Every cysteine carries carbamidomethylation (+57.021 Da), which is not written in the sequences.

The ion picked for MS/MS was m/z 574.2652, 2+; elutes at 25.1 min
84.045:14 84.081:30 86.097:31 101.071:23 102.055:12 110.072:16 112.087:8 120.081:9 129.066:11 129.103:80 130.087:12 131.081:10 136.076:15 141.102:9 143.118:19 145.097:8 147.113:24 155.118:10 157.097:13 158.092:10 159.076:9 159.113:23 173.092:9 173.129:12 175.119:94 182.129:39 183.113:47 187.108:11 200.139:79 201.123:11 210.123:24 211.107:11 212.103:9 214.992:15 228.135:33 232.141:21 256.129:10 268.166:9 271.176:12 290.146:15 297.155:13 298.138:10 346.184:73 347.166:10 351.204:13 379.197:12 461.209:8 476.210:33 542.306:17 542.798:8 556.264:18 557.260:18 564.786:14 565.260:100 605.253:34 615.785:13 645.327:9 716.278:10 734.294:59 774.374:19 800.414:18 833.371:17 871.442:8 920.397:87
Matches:
  QVSVEEGEDR (0.99)
Modified residues: none | Chemical formula: C45H74N14O21 | Precursor error: +0.5 ppm | Share of listed intensity explained: 49% | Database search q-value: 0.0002 | Source protein: Rab6, RAB family GTPase (Rab6, D7FMQ4) | Protein's organism: Ectocarpus siliculosus | Residues whose order the peaks leave open: Q1-V2, G7-E8
Annotated peaks:
  565.26 precursor-H2O^2
  175.12 y_1
  920.40 y_8
  200.14 a_2
  734.29 y_6
  605.25 y_5
  228.14 b_2
  476.21 y_4
  210.12 b_2-H2O
  101.07 a_1
  159.11 internal VS-CO
  833.37 y_7
  290.15 y_2
  84.05 imm(E-H2O)
  297.16 b_3-H2O
  102.06 imm(E)
  187.11 internal VS
  211.11 b_2-NH3
  716.28 y_6-H2O
  298.14 b_3-NH3
  158.09 y_1-NH3
  112.09 imm(R-NH3)

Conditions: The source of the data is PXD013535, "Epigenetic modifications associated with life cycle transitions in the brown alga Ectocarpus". The sample is from Ectocarpus siliculosus. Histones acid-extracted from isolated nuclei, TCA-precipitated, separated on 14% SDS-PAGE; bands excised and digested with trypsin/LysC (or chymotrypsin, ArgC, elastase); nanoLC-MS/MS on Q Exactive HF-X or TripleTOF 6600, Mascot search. Digest: trypsin. Note that the data were acquired on Q Exactive HF-X with HCD fragmentation.